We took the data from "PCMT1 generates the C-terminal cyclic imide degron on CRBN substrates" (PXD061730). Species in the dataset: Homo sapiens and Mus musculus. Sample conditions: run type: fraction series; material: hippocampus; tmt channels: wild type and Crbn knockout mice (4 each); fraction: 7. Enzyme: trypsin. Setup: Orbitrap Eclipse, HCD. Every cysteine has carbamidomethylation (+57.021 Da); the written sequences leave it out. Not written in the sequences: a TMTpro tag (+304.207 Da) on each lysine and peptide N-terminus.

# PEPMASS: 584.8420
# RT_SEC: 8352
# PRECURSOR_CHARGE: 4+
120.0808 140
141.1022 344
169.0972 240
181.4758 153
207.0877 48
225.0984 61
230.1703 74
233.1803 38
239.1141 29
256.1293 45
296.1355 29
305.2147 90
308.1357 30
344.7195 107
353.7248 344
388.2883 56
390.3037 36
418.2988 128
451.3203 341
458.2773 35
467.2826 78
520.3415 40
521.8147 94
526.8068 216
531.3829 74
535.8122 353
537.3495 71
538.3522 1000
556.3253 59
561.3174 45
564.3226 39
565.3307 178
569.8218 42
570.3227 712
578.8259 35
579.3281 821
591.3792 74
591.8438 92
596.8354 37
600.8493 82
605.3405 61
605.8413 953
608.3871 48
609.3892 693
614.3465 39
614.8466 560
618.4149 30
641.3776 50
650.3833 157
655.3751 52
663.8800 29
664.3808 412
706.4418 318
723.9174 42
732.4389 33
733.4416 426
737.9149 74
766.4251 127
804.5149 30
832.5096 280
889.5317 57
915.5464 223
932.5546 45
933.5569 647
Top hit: ILSDVTHSAVFGVPASK
Probability: 99%
PTMs: only the fixed ones
Molecular formula: C94[13C]14H176N22[15N]4O30
Precursor mass error: -0.3 ppm
Cleavages seen: 16 of 16
Residues the ladder does not order: none
Assignments: y2 (538.3522), b9-H2O++ (605.8413), b8++ (579.3281), b8-H2O++ (570.3227), y3 (609.3892), b6 (933.5569), b9++ (614.8466), b4 (733.4416), b10++ (664.3808), b7++ (535.8122), int PA-CO (141.1022), y4++ (353.7248), y1 (451.3203), y4 (706.4418), b5 (832.5096), int PA (169.0972), b6-H2O (915.5464), b7-H2O++ (526.8068), F immonium (120.0808), b1 (418.2988), b12++ (766.4251), y4-H2O++ (344.7195), cleaved tag (305.2147), b2 (531.3829), y3-H2O (591.3792), b11++ (737.9149), int HS (225.0984), b10-H2O++ (655.3751), int HS-H2O (207.0877), int PAS (256.1293), y2-H2O (520.3415), a1 (390.3037), a5 (804.5149), b3 (618.4149), int TH (239.1141), int HSA (296.1355)